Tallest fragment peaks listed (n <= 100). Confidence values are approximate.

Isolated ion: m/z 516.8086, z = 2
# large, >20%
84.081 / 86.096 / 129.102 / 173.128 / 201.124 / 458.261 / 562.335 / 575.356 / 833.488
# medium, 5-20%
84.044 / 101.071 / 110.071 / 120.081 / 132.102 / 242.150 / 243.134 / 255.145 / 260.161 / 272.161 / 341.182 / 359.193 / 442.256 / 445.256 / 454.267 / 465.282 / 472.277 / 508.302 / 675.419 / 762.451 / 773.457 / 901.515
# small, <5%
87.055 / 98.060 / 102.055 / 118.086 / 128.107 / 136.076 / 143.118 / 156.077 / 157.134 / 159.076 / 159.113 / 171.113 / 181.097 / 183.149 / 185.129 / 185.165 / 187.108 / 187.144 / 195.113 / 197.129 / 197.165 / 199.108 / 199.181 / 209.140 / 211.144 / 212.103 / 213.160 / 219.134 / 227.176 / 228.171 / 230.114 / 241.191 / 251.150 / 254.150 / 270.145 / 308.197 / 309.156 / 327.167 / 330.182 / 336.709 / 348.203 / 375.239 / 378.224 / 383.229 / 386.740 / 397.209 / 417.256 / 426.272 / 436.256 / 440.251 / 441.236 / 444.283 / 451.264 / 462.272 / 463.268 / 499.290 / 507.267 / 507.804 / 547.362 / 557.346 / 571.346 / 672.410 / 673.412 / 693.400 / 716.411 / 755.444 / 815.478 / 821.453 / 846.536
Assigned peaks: 132.10 is y1, 260.16 is y2, 458.26 is y4, 571.35 is y5, 228.17 is b2, 375.24 is b3, 462.27 is b4, 575.36 is b5, 672.41 is b6, 336.71 is b6^2, 773.46 is b7, 901.52 is b8, 451.26 is b8^2, 242.15 is y2-H2O, 243.13 is y2-NH3, 440.25 is y4-H2O, 441.24 is y4-NH3, 211.14 is b2-NH3, 557.35 is b5-H2O, 755.44 is b7-H2O, 378.22 is b7-H2O^2, 442.26 is b8-H2O^2, 547.36 is a5, 507.80 is prec-H2O^2, 309.16 is int. PTQ-H2O, 327.17 is int. PTQ, 84.04 is Imm-Q-NH3, 84.08 is Imm-K-NH3, 86.10 is Imm-L/I, 101.07 is Imm-Q, 120.08 is Imm-F
Candidate: KVFSLPTQL [0.99]
Mods: none
Chemical formula: C49H81N11O13
Share of listed intensity explained: 35%
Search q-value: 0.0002
Neutral mass: 1031.603 Da

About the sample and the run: The sample material stems from Homo sapiens. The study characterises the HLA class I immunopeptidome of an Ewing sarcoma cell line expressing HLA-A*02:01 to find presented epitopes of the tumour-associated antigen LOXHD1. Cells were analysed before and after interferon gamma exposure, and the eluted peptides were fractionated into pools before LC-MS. The sample: run type: fraction series; strain: SK-N-MC expressing HLA-A*02:01; material: cells; health: Ewing sarcoma; treatment: interferon gamma; dose: 100 IU/mL; time: 24 h; extract: HLA class I peptides (bb7.2 immunoprecipitation); fraction: 6. Was there a digestion step? No, the peptides were measured without protease treatment. Note that the data were acquired on Orbitrap Fusion with HCD fragmentation.